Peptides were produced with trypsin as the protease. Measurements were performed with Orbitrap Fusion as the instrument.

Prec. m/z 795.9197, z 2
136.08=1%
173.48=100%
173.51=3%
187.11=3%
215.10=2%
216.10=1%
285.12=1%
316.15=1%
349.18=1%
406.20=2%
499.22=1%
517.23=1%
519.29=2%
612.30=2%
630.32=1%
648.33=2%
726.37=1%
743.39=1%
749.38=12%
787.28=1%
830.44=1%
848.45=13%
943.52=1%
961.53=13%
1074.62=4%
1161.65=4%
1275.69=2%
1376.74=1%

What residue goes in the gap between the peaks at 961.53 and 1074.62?
The separation is 113.09, consistent with leucine or isoleucine (L/I) at residue mass 113.08.

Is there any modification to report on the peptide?
No, nothing to report.

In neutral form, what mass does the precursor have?
That works out to 1589.825 Da: (m/z − 1.00728) × 2.

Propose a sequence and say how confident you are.
DVTNSLLVTELGSSR
ID confidence: confident, 99%

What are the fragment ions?
187.11 = a2; 215.10 = b2; 216.10 = internal TN; 316.15 = b3; 349.18 = y3; 406.20 = y4; 499.22 = b5-H2O; 517.23 = b5; 519.29 = y5; 612.30 = b6-H2O; 630.32 = b6; 648.33 = y6; 726.37 = b7-NH3; 743.39 = b7; 749.38 = y7; 830.44 = y8-H2O; 848.45 = y8; 961.53 = y9; 1074.62 = y10; 1161.65 = y11; 1275.69 = y12; 1376.74 = y13

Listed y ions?
y3, y4, y5, y6, y7, y8, y9, y10, y11, y12 and y13.

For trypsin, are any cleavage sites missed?
No site was missed.

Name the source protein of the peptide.
Inositol monophosphatase 1 (IMPA1, O77591), residues 153 to 167.

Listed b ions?
b2, b3, b5, b6 and b7.